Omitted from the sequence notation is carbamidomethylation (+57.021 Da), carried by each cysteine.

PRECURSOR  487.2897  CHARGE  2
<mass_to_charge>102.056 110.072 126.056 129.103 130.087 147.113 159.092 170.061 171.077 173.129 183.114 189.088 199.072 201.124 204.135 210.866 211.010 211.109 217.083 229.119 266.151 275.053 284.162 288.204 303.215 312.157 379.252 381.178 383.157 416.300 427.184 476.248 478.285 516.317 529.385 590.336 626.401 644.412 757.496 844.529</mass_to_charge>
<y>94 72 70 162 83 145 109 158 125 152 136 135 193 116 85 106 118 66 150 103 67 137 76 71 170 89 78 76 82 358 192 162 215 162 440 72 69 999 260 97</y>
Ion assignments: y1 147.113, y2 303.215, y3 416.300, y4 529.385, y5 644.412, y6 757.496, y6++ 379.252, y7 844.529, b2 217.083, y1-H2O 129.103, y1-NH3 130.087, y5-H2O 626.401, b2-H2O 199.072, b3-H2O 312.157, b4-H2O 427.184, a1 102.056, a2 189.088, prec-H2O++ 478.285, int SI-CO 173.129, int SI-H2O 183.114, int SI 201.124, int ID 229.119
Candidate: ESIDIIRK
Probability: 99%
Competing matches: none found
Formula: C42H76N12O14 | Precursor error: +4.6 ppm | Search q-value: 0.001 | Source protein: Ornithine aminotransferase, mitochondrial (Oat, Q9VW26) | Residues: 419-426 | Organism: Drosophila melanogaster | Observed mass: 972.565 Da | Residues the ladder does not order: none

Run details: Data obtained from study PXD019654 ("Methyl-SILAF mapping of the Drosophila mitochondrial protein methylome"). Biological source: Drosophila melanogaster. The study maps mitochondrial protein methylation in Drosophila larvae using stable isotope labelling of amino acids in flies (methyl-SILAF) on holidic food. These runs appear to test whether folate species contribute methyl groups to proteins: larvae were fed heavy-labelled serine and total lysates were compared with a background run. The digest was prepared with trypsin. Precursor fragmentation: HCD.